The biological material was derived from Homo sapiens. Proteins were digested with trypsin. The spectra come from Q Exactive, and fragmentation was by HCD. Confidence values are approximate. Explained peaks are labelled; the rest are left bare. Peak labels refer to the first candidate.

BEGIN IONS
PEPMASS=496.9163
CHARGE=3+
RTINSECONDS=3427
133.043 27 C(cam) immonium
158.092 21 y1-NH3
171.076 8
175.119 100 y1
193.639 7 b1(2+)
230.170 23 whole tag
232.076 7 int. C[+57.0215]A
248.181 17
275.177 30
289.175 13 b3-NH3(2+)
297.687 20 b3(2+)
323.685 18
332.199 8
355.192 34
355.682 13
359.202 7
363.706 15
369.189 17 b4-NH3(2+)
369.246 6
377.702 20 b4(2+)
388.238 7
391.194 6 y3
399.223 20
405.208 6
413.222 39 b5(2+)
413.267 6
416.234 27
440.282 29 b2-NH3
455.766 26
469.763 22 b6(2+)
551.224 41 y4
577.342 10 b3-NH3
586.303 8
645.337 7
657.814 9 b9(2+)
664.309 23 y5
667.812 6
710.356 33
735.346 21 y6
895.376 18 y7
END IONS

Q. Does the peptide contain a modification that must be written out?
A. Yes, this peptide has a TMT 6/10/11-plex tag on the N-terminus, carbamidomethylation on C4 and carbamidomethylation on C7.

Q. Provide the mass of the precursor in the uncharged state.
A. Result 1487.727 Da; calc: (m/z − 1.00728) × 3.

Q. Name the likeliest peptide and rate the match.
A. [+229.1629]-RAHC[+57.0215]AIC[+57.0215]TDR - very high

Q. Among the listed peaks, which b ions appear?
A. b1, b3, b4, b5, b6 and b9.

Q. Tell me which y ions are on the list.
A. y1, y3, y4, y5, y6 and y7.